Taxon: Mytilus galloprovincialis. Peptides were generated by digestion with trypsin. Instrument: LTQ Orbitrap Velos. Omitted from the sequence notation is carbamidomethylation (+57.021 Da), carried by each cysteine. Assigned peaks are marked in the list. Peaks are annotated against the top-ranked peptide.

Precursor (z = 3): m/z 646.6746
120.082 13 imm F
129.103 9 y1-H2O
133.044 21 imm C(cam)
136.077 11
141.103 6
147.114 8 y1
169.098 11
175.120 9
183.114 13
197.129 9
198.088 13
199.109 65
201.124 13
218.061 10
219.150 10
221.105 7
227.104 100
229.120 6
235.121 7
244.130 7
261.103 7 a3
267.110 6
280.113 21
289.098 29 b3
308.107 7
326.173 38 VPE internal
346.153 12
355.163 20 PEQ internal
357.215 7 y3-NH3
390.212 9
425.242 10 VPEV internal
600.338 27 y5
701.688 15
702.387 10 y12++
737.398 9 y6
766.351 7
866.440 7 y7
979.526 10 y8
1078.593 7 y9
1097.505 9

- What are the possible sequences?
  #1 AGCFVPEVVLEHPEQVK (confidence 99%)